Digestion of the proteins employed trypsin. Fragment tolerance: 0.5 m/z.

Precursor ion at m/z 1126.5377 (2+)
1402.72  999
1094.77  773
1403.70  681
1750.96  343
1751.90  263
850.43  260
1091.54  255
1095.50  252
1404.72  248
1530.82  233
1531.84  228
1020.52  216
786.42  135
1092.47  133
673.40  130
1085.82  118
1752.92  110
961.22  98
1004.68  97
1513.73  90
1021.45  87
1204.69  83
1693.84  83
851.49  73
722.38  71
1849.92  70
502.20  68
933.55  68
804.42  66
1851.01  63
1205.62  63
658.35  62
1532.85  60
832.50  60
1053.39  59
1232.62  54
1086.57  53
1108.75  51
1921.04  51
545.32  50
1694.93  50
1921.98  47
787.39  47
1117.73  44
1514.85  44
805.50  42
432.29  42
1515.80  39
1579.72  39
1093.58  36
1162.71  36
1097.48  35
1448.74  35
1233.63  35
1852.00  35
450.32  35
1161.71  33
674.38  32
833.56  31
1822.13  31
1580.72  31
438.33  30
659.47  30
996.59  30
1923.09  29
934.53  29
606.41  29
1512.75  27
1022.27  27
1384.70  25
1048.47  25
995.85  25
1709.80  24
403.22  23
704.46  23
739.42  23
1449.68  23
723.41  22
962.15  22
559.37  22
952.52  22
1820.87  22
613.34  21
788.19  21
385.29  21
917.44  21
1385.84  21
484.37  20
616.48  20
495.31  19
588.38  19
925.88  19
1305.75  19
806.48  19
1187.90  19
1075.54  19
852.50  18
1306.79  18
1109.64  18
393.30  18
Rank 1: M(ox)PSAVGYQPTLASEMGALQER (0.99)
Monoisotopic mass: 2251.0613 Da
Bond coverage: 16 of 20
Stretches of unproven order: M1-P2, P9-T10, Q19-R21
Fragment assignments:
| m/z | ion |
|---|---|
| 385.29 | b4-H2O |
| 403.22 | b4 |
| 432.29 | y3 |
| 502.20 | b5 |
| 545.32 | y4 |
| 559.37 | b6 |
| 616.48 | y5 |
| 673.40 | y6 |
| 674.38 | y6 isotope |
| 704.46 | b7-H2O |
| 722.38 | b7 |
| 723.41 | b7 isotope |
| 786.42 | y7-H2O |
| 804.42 | y7 |
| 805.50 | y7 isotope |
| 832.50 | b8-H2O |
| 833.56 | b8-H2O isotope |
| 850.43 | b8 |
| 851.49 | b8 isotope |
| 933.55 | y8 |
| 934.53 | y8 isotope |
| 961.22 | y18^2+ |
| 1004.68 | y19^2+ |
| 1020.52 | y9 |
| 1021.45 | y9 isotope |
| 1048.47 | b10 |
| 1091.54 | y10 |
| 1092.47 | y10 isotope |
| 1117.73 | prec-H2O^2+ |
| 1161.71 | b11 |
| 1204.69 | y11 |
| 1205.62 | y11 isotope |
| 1232.62 | b12 |
| 1233.63 | b12 isotope |
| 1384.70 | y13-H2O |
| 1385.84 | y13-H2O isotope |
| 1402.72 | y13 |
| 1403.70 | y13 isotope |
| 1448.74 | b14 |
| 1449.68 | b14 isotope |
| 1512.75 | y14-H2O |
| 1513.73 | y14-NH3 |
| 1514.85 | y14-NH3 isotope |
| 1530.82 | y14 |
| 1531.84 | y14 isotope |
| 1579.72 | b15 |
| 1580.72 | b15 isotope |
| 1693.84 | y15 |
| 1694.93 | y15 isotope |
| 1750.96 | y16 |
| 1751.90 | y16 isotope |
| 1820.87 | b18 |
| 1849.92 | y17 |
| 1851.01 | y17 isotope |
| 1921.04 | y18 |
| 1921.98 | y18 isotope |